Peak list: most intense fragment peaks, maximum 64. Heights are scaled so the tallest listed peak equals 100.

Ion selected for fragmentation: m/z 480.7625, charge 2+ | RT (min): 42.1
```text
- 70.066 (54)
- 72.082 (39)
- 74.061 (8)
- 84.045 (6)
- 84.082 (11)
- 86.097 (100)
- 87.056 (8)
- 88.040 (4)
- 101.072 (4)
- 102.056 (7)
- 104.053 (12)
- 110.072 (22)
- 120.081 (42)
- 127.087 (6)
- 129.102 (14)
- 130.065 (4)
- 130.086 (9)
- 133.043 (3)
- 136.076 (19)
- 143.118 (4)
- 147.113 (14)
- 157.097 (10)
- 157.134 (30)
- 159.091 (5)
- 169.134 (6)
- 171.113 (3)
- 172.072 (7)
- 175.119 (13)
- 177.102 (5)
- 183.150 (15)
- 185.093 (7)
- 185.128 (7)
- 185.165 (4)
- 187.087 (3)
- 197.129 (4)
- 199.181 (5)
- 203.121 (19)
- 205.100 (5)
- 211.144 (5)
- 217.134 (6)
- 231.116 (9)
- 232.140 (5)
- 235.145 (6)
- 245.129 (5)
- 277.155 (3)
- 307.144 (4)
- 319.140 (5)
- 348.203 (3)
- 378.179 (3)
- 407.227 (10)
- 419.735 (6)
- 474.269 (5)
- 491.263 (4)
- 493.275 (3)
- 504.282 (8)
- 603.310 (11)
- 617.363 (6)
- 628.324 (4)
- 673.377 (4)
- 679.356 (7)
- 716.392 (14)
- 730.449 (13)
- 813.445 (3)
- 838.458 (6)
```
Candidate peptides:
#1 FPLEIEGR [99%]
Monoisotopic mass: 959.5076 Da; Bonds covered: 6 of 7; Order not fixed by the main ion series: I5-E6
Peak annotations: 70.066 -> P immonium; 84.045 -> E-H2O immonium; 86.097 -> L/I immonium; 102.056 -> E immonium; 120.081 -> F immonium; 175.119 -> y_1; 217.134 -> a_2; 232.140 -> y_2; 245.129 -> b_2; 407.227 -> y_7^2; 474.269 -> y_4; 603.310 -> y_5; 716.392 -> y_6; 813.445 -> y_7

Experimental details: The proteins underwent trypsin digestion. Spectra were acquired by HCD fragmentation.